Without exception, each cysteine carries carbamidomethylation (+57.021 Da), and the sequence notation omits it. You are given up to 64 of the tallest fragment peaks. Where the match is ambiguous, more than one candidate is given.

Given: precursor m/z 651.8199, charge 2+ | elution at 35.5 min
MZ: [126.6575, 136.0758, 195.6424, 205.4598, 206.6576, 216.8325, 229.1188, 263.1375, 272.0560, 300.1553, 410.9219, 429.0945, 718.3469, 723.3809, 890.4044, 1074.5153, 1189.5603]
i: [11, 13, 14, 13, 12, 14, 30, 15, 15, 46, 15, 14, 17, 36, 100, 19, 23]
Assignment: IDALN[Deamidated]GWDLER [90%]
PTMs: deamidation on N5 | Bonds covered: 5 of 10 | Observed mass: 1301.625 Da | Order not fixed by the main ion series: N5-G6, W7-R11
Annotated peaks:
ion	m/z
b2	229.1188
b3	300.1553
y5	718.3469
y7	890.4044
y9	1074.5153
y10	1189.5603

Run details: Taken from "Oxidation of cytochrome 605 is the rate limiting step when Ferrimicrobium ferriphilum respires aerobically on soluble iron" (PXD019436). The sample comes from Ferrimicrobium acidiphilum DSM 19497. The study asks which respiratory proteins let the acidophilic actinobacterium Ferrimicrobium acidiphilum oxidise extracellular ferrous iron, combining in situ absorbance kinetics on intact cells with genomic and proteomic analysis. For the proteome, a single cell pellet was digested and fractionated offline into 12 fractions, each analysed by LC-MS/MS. Experimental condition: strain: DSM 19497; material: cells. Proteins were proteolysed with trypsin. Spectra were acquired by HCD fragmentation; the instrument was Orbitrap Fusion.